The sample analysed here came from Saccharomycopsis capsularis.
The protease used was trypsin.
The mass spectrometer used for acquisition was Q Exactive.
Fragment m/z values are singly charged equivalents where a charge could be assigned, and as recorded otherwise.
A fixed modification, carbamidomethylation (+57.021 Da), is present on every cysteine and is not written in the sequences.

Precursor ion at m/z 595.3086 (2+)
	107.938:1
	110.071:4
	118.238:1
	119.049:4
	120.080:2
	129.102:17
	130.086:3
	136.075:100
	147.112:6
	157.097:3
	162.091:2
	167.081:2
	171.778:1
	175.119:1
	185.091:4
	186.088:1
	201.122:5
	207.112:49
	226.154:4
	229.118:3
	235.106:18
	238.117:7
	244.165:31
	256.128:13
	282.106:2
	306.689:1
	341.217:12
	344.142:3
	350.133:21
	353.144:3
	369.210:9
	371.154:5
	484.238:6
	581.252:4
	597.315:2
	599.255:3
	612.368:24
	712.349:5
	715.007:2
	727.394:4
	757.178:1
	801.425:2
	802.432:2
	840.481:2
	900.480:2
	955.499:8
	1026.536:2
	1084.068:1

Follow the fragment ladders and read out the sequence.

Precursor m/z 595.3086, charge 2+, neutral mass 1188.603 Da.

Reading from the C-terminal end, the y series starts at water plus a proton (19.018):
y1 147.112: +128.094 = K
y2 244.165: +97.053 = P
y? 612.368: +368.203 = unidentified residues
y? 727.394: +115.026 = D
y? 840.481: +113.087 = L/I
y? 955.499: +115.018 = D
y? 1026.536: +71.037 = A
Step from the final y ion to the whole peptide (MH+): 163.07 = Y

The b-ion series, read from the N-terminus, with a start of 1.007 (one proton):
b2 235.106: +234.099 = possibly A + Y, or F + S, or H + P (order not shown)
b3 350.133: +115.027 = D

Sequence with mass gaps: YADLD[gap 368.203]PK. L stands for leucine or isoleucine, which have the same mass.

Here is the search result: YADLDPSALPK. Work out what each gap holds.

The gap of 368.203 is PSAL, calculated 368.206.
Total: 1188.603 Da calculated, 1188.603 Da from the precursor.

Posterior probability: 99%
Fragment annotation:
129.102 y(1)-H2O
130.086 y(1)-NH3
136.075 Imm-Y
147.112 y(1)
157.097 internal PS-CO
167.081 internal PS-H2O
185.091 internal PS
201.122 internal DL-CO
207.112 a(2)
226.154 y(2)-H2O
229.118 internal DL
235.106 b(2)
238.117 internal PSA-H2O
244.165 y(2)
256.128 internal PSA
306.689 y(6) 2+
344.142 internal DLD
350.133 b(3)
369.210 internal PSAL
371.154 internal DPSA
612.368 y(6)
727.394 y(7)
840.481 y(8)
955.499 y(9)
1026.536 y(10)